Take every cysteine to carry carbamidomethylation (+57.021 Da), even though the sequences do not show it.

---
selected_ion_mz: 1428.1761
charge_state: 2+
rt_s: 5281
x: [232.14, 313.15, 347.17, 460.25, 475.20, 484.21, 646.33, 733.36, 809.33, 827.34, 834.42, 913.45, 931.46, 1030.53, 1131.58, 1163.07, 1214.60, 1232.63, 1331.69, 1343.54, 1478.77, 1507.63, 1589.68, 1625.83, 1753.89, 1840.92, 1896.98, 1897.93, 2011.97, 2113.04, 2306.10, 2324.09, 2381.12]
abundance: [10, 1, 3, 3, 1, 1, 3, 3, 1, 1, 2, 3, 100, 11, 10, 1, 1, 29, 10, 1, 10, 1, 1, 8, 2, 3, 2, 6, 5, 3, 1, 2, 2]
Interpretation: SMANAGPNTNGSQFFVTTVPTSWLDGR
Match confidence: 99%
Not ruled out: none in contention
Calculated monoisotopic mass: 2854.3344 Da
Explained intensity: 95%
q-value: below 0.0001
Source protein: Peptidyl-prolyl cis-trans isomerase (SMACR_01404, A0A8S8ZUD7)
Location: 154-180
Specificity: one end was not made by the enzyme
Residues the ladder does not order: S1-A5, G6-N8, G26-R27
Peak identities: [(232.14, "y2"), (313.15, "internal-PNT"), (347.17, "y3"), (460.25, "y4"), (475.20, "b5"), (484.21, "internal-PNTNG"), (646.33, "y5"), (733.36, "y6"), (827.34, "b9-NH3"), (834.42, "y7"), (913.45, "y8-H2O"), (931.46, "y8"), (1030.53, "y9"), (1131.58, "y10"), (1232.63, "y11"), (1331.69, "y12"), (1478.77, "y13"), (1507.63, "b15-NH3"), (1625.83, "y14"), (1753.89, "y15"), (1840.92, "y16"), (1897.93, "y17"), (2011.97, "y18"), (2113.04, "y19"), (2306.10, "y21-H2O")]

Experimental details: The sample material stems from Sordaria macrospora. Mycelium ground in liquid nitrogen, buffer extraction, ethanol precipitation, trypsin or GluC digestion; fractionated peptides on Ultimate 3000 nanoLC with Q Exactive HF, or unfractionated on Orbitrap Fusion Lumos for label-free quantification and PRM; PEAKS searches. Sample details: strain: R19027 (wild type); genotype: wild type; genome: PRJNA391581; material: mycelium; time: 7 days; medium: BMM liquid medium; method: trypsin digestion, pH 8. The digesting enzyme was trypsin.